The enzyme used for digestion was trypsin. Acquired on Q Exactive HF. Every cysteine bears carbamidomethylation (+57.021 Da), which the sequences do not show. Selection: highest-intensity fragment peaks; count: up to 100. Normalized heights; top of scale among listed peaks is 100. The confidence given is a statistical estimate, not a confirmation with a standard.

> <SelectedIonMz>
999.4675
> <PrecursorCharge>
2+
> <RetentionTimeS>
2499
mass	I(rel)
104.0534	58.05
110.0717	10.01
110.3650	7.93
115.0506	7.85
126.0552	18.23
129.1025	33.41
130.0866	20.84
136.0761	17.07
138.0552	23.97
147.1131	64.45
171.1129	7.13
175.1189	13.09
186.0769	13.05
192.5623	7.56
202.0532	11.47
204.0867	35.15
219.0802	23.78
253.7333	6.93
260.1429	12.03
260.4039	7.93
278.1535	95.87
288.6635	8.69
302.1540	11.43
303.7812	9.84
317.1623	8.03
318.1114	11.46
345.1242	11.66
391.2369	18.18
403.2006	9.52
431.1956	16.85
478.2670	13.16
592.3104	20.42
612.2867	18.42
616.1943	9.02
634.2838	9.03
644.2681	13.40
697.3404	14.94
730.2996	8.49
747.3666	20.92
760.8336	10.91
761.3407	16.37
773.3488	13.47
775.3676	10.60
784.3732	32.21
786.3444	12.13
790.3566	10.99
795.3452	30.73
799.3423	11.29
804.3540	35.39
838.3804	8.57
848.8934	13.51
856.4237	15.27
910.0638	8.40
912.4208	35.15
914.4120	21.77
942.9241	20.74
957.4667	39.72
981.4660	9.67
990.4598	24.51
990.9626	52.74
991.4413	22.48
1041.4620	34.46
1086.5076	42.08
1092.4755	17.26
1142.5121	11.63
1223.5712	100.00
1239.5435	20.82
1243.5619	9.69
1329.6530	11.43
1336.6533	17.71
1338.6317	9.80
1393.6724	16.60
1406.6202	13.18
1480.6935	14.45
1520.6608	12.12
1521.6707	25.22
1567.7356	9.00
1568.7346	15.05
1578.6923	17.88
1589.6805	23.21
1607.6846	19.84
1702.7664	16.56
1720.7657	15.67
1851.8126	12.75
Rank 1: LGMESSGLHETTYNSIMK
Probability: 99%
PTMs: none
Elemental formula: C84H136N22O30S2
Theoretical neutral mass: 1996.9234 Da
Share of listed intensity explained: 74%
Bond coverage: 17 of 17
Measured neutral mass: 1996.920 Da
Stretches of unproven order: none
Annotation: 104.0534 immonium M, 110.0717 immonium H, 129.1025 y1-H2O, 130.0866 y1-NH3, 136.0761 immonium Y, 147.1131 y1, 171.1129 b2, 260.1429 y2-H2O, 278.1535 y2, 302.1540 b3, 318.1114 int GME, 391.2369 y3, 403.2006 a4, 431.1956 b4, 478.2670 y4, 592.3104 y5, 612.2867 y10++, 644.2681 b7-H2O, 697.3404 y12++, 747.3666 a8, 760.8336 b14++, 761.3407 b14++ M+1, 775.3676 b8, 784.3732 y14++, 795.3452 b15-H2O++, 804.3540 b15++, 848.8934 y15++, 856.4237 y7, 912.4208 b9, 914.4120 y16++, 942.9241 y17++, 957.4667 y8, 990.4598 precursor-H2O++, 990.9626 precursor-NH3++, 1041.4620 b10, 1086.5076 y9, 1142.5121 b11, 1223.5712 y10, 1243.5619 b12, 1336.6533 y11, 1393.6724 y12, 1406.6202 b13, 1480.6935 y13, 1520.6608 b14, 1567.7356 y14, 1568.7346 y14 M+1, 1589.6805 b15-H2O, 1607.6846 b15, 1702.7664 b16-H2O, 1720.7657 b16, 1851.8126 b17